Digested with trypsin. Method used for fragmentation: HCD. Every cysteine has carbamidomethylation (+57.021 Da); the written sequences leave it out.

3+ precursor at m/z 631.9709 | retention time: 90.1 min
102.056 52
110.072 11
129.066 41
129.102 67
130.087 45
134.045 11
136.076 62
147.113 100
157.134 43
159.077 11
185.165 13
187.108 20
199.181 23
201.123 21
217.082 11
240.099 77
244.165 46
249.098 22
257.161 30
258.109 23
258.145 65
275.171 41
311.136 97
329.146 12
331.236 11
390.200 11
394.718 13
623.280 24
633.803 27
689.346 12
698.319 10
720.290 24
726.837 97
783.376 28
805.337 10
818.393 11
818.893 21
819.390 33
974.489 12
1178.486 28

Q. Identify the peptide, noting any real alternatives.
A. EQAIGEYEDLRAEN(deam)QK (confidence 0.99)

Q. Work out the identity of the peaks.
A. 102.06 a1; 129.10 y1-H2O; 130.09 y1-NH3; 136.08 imm(Y); 147.11 y1; 240.10 b2-H2O; 257.16 y2-H2O; 258.11 b2; 258.15 y2-NH3; 275.17 y2; 311.14 b3-H2O; 329.15 b3; 390.20 y3; 633.80 y10++; 698.32 y11++; 726.84 y12++; 783.38 y13++; 818.89 y14++; 819.39 y14++ isotope; 974.49 y8

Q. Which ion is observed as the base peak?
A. That's y1 at m/z 147.113, in other words the last residue (K), charge 1+.

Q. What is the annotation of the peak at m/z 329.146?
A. The signal at m/z 329.146 is annotated b3: the first 3 residues (EQA), charge 1+.

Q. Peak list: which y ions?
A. y1, y2, y3, y8, y10, y11, y12, y13 and y14.